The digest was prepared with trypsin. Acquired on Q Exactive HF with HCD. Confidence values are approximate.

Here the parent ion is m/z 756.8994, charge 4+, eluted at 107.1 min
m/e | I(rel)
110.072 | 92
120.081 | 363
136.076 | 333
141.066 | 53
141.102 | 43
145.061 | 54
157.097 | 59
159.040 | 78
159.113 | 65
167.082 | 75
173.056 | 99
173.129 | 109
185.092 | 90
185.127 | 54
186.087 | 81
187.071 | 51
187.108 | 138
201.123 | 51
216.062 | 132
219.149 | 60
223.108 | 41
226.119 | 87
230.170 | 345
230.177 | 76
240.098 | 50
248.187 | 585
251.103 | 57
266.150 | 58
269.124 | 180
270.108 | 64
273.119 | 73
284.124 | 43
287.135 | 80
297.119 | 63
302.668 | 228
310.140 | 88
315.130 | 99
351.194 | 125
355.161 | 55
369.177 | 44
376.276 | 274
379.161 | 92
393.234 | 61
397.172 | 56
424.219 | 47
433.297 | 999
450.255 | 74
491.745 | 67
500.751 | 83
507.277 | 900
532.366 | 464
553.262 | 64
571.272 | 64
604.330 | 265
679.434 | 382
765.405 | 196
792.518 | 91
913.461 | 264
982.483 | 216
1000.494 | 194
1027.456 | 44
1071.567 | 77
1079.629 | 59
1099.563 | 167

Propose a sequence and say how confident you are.
1. [+229.1629]-YGGPPPDSVYSGQQPSVGTEIFVGK[+229.1629]: 99%

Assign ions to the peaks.
433.297 -> y(2), 507.277 -> b(3), 532.366 -> y(3), 679.434 -> y(4), 120.081 -> imm. F, 230.170 -> tag ion, 136.076 -> imm. Y, 376.276 -> y(1), 604.330 -> b(4), 913.461 -> b(7), 982.483 -> b(8)-H2O, 1000.494 -> b(8), 1099.563 -> b(9), 187.108 -> internal SV, 792.518 -> y(5), 185.092 -> internal PS, 310.140 -> internal PPD, 226.119 -> internal QP, 186.087 -> internal GQ, 1071.567 -> a(9), 167.082 -> internal PS-H2O, 450.255 -> b(2), 273.119 -> internal SGQ, 159.113 -> internal SV-CO, 571.272 -> internal PSVGTE, 393.234 -> b(1), 1079.629 -> y(8), 157.097 -> internal VG, 251.103 -> internal YS, 397.172 -> internal PPDS, 145.061 -> internal SG, 223.108 -> internal YS-CO

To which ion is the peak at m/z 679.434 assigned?
The identity of the m/z 679.434 peak is y(4): the last 4 residues (FVGK), charge 1+.